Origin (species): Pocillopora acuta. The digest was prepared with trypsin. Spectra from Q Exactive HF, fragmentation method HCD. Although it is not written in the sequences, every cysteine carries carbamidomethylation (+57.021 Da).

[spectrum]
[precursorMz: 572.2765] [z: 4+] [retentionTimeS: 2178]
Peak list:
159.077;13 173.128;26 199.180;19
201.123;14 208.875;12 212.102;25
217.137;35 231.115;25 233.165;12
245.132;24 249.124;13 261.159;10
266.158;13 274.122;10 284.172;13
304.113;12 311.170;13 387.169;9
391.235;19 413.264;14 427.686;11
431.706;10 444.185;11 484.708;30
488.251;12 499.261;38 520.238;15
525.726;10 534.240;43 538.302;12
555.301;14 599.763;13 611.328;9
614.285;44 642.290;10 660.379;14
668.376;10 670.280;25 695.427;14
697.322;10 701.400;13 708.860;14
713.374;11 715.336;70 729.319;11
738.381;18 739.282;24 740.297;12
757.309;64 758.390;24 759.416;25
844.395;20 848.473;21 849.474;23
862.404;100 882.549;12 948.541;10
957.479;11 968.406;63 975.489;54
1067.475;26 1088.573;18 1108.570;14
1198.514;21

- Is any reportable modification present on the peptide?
  Affirmative: deamidation on N1.

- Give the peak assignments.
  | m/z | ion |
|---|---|
| 284.172 | y2 |
| 499.261 | y5 |
| 614.285 | y6 |
| 715.336 | y7 |
| 862.404 | y8 |
| 431.706 | y8++ |
| 975.489 | y9 |
| 488.251 | y9++ |
| 1088.573 | y10 |
| 444.185 | b4 |
| 670.280 | b6 |
| 757.309 | b7 |
| 427.686 | b8++ |
| 968.406 | b9 |
| 484.708 | b9++ |
| 1067.475 | b10 |
| 534.240 | b10++ |
| 1198.514 | b11 |
| 599.763 | b11++ |
| 697.322 | y7-H2O |
| 844.395 | y8-H2O |
| 957.479 | y9-H2O |
| 525.726 | b10-NH3++ |
| 729.319 | a7 |
| 159.077 | internal GT |
| 212.102 | internal PN |
| 217.137 | internal MI-CO |
| 231.115 | internal VM |
| 233.165 | internal IF-CO |
| 245.132 | internal MI |
| 249.124 | internal FT |
| 261.159 | internal IF |
| 311.170 | internal PNV |
| 668.376 | internal PNVMII |

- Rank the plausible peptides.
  {"N(deam)GDRPESPNVMIIFTDGGTHK": "good, 95%"}

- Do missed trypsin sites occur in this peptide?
  It has none.

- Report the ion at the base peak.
  The ion at m/z 862.404 is y8, corresponding to the last 8 residues (FTDGGTHK), charge 1+.

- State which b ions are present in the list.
  b4, b6, b7, b8, b9, b10 and b11.